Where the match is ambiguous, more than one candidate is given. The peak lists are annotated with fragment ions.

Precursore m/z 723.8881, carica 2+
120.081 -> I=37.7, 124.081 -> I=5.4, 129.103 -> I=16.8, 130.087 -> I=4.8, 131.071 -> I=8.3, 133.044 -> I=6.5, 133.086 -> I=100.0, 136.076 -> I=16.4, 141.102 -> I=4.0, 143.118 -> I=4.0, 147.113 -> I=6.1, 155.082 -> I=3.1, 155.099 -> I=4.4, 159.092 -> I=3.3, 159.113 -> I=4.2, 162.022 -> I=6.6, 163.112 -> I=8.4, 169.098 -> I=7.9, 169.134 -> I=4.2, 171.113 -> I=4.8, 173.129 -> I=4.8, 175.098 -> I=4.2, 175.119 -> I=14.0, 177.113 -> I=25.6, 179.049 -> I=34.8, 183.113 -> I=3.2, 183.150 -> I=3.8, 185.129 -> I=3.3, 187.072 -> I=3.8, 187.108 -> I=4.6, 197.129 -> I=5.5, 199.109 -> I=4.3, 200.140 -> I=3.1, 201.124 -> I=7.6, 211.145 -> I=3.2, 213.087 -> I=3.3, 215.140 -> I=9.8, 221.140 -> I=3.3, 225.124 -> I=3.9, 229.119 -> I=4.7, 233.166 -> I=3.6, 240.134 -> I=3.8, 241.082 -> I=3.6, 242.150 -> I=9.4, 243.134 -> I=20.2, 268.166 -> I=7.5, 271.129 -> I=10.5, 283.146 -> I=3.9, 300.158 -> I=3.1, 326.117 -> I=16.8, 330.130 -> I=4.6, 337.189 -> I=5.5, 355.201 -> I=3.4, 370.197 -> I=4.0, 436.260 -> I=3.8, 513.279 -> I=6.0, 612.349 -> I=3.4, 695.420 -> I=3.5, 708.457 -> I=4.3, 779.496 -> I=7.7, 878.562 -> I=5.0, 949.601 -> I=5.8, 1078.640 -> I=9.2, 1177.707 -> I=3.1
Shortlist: no reliable match

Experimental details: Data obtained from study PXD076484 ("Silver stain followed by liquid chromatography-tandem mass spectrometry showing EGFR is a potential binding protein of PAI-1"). The specimen is from Homo sapiens. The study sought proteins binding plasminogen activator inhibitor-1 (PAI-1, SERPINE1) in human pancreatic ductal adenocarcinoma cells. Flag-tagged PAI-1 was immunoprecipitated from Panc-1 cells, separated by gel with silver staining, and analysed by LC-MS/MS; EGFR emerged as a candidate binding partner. Sample conditions: strain: Panc-1; material: pancreatic ductal adenocarcinoma cells; treatment: pull-down with bait Flag-PAI-1; extract: anti-Flag immunoprecipitate. Proteolytic enzyme: trypsin. Instrument and fragmentation method: Q Exactive Plus, HCD.